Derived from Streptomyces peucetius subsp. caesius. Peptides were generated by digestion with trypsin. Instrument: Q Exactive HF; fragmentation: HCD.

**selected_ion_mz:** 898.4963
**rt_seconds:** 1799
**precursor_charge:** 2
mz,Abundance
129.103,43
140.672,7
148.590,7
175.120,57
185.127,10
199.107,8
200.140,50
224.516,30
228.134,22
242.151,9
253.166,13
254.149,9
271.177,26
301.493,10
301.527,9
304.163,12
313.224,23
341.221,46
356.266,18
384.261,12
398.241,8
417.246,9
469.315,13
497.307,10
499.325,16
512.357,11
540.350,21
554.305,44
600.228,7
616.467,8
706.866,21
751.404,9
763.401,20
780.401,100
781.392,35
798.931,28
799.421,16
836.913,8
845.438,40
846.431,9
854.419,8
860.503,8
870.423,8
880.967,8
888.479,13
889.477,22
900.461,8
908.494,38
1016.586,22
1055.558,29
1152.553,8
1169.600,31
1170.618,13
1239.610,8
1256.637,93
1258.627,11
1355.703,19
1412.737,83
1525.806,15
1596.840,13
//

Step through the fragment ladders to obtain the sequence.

The precursor m/z of 898.4963 at charge 2+ translates to a neutral mass of 1794.978 Da.

Reading from the C-terminal end, the y series starts at water plus a proton (19.018):
y1 175.120: +156.102 = R
y2 304.163: +129.043 = E
y3 417.246: +113.083 = L/I
y4 554.305: +137.059 = H
y6 780.401: +226.096 = a gap, perhaps E + P
y7 908.494: +128.093 = K
y8 1055.558: +147.064 = F
y9 1169.600: +114.042 = N
y10 1256.637: +87.037 = S
y11 1355.703: +99.066 = V
y12 1412.737: +57.034 = G
y13 1525.806: +113.069 = L/I
y14 1596.840: +71.034 = A
Spacing between the final y ion and MH+: 199.15 = a gap, perhaps A + K

b series, read from the N-terminus, starting from a proton (1.007):
b2 200.140: +199.133 = a gap, perhaps A + K
b3 271.177: +71.037 = A
b4 384.261: +113.084 = L/I
b ion 540.350: +156.089 = a gap, perhaps R, or G + V
b ion 888.479: +348.129 = a gap, not read here
b ion 1016.586: +128.107 = K

These singly charged ions give only part of the sequence: [gap 199.133]ALGVSNFK[gap 226.096]HLER. L stands for leucine or isoleucine, which have the same mass.

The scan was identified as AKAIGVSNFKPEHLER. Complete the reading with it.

AK weighs 199.132, for the gap of 199.133.
PE weighs 226.095, for the gap of 226.096.
Peptide mass: 1794.974 Da (calculated).

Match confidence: firm, 99%
Annotated peaks: 175.120 is y1 | 304.163 is y2 | 417.246 is y3 | 554.305 is y4 | 780.401 is y6 | 908.494 is y7 | 1055.558 is y8 | 1169.600 is y9 | 1256.637 is y10 | 1355.703 is y11 | 1412.737 is y12 | 706.866 is y12 2+ | 1525.806 is y13 | 763.401 is y13 2+ | 1596.840 is y14 | 798.931 is y14 2+ | 200.140 is b2 | 271.177 is b3 | 384.261 is b4 | 540.350 is b6 | 888.479 is b9 | 1016.586 is b10 | 1239.610 is y10-NH3 | 253.166 is b3-H2O | 254.149 is b3-NH3 | 356.266 is a4 | 512.357 is a6 | 860.503 is a9 | 889.477 is prec-H2O 2+ | 185.127 is int AI | 242.151 is int AIG | 313.224 is int KAI | 341.221 is int AIGV